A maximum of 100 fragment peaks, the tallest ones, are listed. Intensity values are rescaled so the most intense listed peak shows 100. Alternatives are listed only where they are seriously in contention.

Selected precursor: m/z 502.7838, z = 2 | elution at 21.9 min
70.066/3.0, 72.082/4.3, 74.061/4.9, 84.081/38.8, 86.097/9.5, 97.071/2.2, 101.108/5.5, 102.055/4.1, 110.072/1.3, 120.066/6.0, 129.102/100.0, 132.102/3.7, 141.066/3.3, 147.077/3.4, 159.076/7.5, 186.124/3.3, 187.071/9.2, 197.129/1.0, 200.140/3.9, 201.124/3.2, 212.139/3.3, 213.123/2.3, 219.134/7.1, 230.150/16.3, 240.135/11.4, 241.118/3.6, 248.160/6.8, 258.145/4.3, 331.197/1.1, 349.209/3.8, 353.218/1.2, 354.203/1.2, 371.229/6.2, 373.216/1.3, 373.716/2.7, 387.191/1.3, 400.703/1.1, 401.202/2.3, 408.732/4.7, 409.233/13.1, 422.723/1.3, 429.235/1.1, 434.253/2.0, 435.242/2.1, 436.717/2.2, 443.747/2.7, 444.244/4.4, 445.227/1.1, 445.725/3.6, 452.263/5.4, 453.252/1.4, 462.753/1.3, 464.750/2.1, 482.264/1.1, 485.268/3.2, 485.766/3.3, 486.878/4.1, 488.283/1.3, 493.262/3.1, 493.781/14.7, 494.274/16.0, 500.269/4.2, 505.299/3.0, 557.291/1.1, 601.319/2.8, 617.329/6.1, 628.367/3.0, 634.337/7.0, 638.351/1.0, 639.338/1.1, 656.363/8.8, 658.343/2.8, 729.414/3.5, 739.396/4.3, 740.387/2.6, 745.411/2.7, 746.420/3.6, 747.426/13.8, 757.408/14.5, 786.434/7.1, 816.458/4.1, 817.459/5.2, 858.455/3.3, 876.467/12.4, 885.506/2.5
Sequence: KEIEGVTKT [99%]
Modifications: none; Formula: C43H77N11O16; Monoisotopic mass: 1003.5550 Da; Protein match: Exocyst complex component 4 (EXOC4, Q96A65); Organism: Homo sapiens; Neutral mass: 1003.553 Da; Order taken from the database: none
Assigned peaks: 84.08 (K-NH3 immonium), 230.15 (a2), 494.27 (precursor-NH3^2), 493.78 (precursor-H2O^2), 757.41 (b7), 747.43 (y7), 876.47 (y8), 240.14 (b2-H2O), 86.10 (L/I immonium), 656.36 (b6), 634.34 (y6), 248.16 (y2), 371.23 (b3), 120.07 (y1), 101.11 (a1), 74.06 (T immonium), 258.15 (b2), 72.08 (V immonium), 739.40 (b7-H2O), 500.27 (b4), 102.06 (y1-H2O), 349.21 (y3), 241.12 (b2-NH3), 729.41 (y7-H2O), 858.46 (y8-H2O), 628.37 (a6), 505.30 (y5), 740.39 (b7-NH3), 885.51 (b8), 434.25 (b8-H2O^2), 387.19 (int(EGVT)), 354.20 (b3-NH3), 353.22 (b3-H2O), 331.20 (y3-H2O), 482.26 (b4-H2O), 557.29 (b5), 639.34 (b6-NH3), 638.35 (b6-H2O)

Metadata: Origin (species): Homo sapiens. Experimental condition: strain: HMy2.C1R transfected with HLA-B*40:02; material: B lymphoblastoid cells; extract: HLA class I-bound peptides (W6/32 immunoaffinity, acid elution). No protease digestion was performed before the peptides were measured. MS2 spectra: HCD, acquired on Q Exactive.